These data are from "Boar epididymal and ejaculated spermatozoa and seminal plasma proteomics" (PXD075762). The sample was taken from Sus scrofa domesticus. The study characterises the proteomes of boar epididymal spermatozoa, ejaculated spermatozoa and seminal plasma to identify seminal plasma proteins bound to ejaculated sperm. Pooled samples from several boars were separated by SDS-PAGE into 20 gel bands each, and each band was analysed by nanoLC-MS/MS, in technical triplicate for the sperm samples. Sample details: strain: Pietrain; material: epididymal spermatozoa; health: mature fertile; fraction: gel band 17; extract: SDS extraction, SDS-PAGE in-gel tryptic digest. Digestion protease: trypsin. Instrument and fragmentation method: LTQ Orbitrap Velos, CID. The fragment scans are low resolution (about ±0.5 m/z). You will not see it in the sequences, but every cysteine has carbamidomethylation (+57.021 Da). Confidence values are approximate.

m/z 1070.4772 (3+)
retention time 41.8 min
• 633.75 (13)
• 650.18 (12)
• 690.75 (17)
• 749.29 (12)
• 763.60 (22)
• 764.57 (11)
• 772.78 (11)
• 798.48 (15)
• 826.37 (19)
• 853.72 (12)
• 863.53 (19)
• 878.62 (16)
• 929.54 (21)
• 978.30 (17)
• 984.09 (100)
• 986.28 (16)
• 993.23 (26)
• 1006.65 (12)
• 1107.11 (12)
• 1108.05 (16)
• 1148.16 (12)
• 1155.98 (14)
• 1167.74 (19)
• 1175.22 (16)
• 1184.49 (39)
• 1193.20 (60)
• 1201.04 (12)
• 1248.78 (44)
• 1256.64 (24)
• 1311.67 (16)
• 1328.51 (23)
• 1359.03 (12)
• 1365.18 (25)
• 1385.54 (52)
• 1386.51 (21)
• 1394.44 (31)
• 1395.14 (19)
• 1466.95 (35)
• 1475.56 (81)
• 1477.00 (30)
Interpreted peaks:
* 650.18 = y(5)
* 763.60 = y(6)
* 764.57 = y(6) 13C
* 798.48 = y(13)^2
* 826.37 = b(7)
* 878.62 = y(7)
* 929.54 = y(24)^3
* 984.09 = y(25)^3 or y(16)-H2O^2
* 993.23 = y(16)^2
* 1006.65 = y(8)
* 1107.11 = y(18)^2
* 1256.64 = y(21)^2
* 1365.18 = y(23)^2
* 1395.14 = b(24)-H2O^2
* 1475.56 = y(25)^2
Proposed sequence: FIYGGCQGNNNNFQSENVCKDICSQKK
Posterior probability: 0.99
Modifications: only the fixed ones
Monoisotopic mass: 3208.4125 Da
Intensity explained: 42%
Bonds covered: 12 of 26
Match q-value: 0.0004
Observed mass: 3208.410 Da